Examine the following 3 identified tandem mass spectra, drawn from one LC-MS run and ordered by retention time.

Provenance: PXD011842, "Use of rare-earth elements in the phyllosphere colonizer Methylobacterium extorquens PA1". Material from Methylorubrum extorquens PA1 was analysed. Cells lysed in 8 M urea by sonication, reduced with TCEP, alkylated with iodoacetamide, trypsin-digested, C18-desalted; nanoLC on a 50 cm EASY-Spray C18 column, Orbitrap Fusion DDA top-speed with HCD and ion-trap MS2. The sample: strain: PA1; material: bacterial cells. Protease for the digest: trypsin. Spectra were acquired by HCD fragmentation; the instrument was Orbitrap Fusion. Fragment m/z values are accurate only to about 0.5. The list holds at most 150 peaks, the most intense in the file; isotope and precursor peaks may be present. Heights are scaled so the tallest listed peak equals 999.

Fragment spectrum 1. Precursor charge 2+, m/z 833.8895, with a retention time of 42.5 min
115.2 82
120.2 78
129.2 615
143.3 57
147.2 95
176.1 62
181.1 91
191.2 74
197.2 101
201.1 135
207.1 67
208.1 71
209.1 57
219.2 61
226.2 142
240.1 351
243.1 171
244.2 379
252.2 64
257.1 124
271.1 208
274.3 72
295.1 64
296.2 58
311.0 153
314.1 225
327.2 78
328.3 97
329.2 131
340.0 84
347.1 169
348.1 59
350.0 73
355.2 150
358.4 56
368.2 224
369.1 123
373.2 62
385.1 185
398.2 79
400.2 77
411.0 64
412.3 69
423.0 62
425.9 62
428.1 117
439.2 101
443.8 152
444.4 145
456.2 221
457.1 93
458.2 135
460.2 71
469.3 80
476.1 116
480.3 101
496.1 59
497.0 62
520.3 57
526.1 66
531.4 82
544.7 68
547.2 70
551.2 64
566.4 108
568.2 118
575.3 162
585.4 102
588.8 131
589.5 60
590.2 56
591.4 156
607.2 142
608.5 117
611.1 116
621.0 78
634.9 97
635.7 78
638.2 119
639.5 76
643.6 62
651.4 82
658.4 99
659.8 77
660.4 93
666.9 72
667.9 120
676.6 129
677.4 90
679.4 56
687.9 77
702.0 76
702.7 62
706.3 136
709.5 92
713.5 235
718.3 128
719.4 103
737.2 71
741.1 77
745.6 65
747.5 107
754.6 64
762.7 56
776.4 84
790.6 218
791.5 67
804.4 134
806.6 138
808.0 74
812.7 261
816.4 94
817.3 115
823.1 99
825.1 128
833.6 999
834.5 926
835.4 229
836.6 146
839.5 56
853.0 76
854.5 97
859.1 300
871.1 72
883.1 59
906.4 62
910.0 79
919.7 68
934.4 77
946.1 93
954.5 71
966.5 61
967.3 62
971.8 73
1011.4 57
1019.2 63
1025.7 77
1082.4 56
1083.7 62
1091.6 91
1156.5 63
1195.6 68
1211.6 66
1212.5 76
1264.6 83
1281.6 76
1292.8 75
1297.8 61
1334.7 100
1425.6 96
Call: AAQNAEYEAQFAEKP - very strong
PTMs: none | Intensity explained: 17% | Cleavages seen: 10 of 14
Ion assignments:
ion	m/z
y2	244.2
b4-NH3	368.2
b5	456.2
y7	790.6
b3	271.1
b4	385.1
a3	243.1
y5	591.4
y4	444.4
precursor-H2O^2+	825.1
b6-NH3	568.2
b6	585.4
b5-NH3	439.2
b5 iso1	457.1
a2	115.2
imm F	120.2
y7 iso1	791.5
y10	1211.6
y3	373.2
b2	143.3
y9	1082.4

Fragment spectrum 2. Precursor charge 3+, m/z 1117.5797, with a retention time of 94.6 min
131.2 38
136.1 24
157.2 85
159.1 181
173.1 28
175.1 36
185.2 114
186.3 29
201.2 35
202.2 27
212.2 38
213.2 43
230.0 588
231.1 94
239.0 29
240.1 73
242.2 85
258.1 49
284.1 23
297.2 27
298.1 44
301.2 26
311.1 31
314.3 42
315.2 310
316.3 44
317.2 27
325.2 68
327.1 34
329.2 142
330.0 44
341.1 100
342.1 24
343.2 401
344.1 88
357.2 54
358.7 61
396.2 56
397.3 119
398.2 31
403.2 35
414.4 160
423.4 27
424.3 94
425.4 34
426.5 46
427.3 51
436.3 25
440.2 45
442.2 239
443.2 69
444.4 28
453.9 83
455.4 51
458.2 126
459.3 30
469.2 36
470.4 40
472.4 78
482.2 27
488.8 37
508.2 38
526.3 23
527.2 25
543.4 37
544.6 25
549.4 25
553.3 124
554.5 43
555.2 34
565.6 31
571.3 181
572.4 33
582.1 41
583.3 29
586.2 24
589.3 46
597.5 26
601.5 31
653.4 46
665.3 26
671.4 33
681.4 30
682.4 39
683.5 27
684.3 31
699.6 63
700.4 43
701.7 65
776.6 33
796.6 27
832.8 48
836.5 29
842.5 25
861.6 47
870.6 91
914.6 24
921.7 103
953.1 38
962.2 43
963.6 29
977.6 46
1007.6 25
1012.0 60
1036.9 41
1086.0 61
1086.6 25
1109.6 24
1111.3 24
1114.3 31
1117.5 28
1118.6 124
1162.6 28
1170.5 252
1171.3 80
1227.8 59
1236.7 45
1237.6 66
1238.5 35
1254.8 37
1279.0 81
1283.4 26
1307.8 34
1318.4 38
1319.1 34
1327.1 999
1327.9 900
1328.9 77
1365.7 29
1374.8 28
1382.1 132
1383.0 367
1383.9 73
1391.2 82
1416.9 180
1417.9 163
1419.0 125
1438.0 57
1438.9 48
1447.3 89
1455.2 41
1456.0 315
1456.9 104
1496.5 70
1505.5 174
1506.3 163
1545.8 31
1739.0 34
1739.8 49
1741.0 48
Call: TGAIVEQPTDGLFVAIGHQPATGIFEGQLPMR - very strong
PTMs: none | Intensity explained: 35% | Cleavages seen: 10 of 31
Ion assignments:
ion	m/z
y25^2+	1327.1
b3	230.0
b4	343.2
a4	315.2
y22^2+	1170.5
b5	442.2
b2	159.1
b6	571.3
y13	1416.9
y13 iso1	1417.9
b6-H2O	553.3
b5-H2O	424.3
y1-H2O	157.2
b5 iso1	443.2
b4-H2O	325.2
b6-H2O iso1	554.5
a2	131.2
y1	175.1
y3	403.2
b5-H2O iso1	425.4
b6 iso1	572.4
y6-NH3	684.3
b7-H2O	681.4

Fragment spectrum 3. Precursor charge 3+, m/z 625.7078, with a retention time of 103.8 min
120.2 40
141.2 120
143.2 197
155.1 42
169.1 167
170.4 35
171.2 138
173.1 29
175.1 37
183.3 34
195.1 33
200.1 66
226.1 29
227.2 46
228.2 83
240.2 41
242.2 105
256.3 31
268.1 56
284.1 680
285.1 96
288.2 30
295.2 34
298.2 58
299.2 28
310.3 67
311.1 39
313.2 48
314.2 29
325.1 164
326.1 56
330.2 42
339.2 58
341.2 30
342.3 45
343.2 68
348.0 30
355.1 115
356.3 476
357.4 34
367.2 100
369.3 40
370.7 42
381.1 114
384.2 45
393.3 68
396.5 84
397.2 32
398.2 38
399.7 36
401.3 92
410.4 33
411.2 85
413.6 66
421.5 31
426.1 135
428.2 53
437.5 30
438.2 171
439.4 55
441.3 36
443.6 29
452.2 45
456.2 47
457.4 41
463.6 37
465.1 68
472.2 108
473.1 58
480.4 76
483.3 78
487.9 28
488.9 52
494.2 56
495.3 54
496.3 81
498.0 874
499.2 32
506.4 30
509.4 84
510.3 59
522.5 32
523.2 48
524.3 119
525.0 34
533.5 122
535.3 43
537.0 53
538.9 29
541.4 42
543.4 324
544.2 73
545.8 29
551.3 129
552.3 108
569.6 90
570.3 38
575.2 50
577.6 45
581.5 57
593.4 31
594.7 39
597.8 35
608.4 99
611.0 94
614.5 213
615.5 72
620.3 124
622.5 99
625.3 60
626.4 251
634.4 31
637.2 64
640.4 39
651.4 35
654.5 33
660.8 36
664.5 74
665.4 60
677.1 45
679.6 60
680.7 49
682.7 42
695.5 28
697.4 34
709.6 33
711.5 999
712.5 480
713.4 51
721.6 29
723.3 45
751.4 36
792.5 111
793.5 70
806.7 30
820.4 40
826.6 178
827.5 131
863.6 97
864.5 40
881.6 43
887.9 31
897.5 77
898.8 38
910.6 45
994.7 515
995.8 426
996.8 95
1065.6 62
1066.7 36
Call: GLATILLGAAPADPAAAILR - very strong
PTMs: none | Intensity explained: 41% | Cleavages seen: 13 of 19
Ion assignments:
ion	m/z
y7	711.5
y10^2+	498.0
y10	994.7
y7 iso1	712.5
y7^2+	356.3
y5	543.4
y6	614.5
a2	143.2
y8	826.6
b2	171.2
y11^2+	533.5
y11-H2O^2+	524.3
b9-H2O	792.5
b3	242.2
b14-H2O^2+	622.5
b10-H2O	863.6
y3	401.3
y9	897.5
y5 iso1	544.2
y6 iso1	615.5
b9-H2O iso1	793.5
b4	343.2
b10	881.6
b10-H2O iso1	864.5
y1	175.1
y2	288.2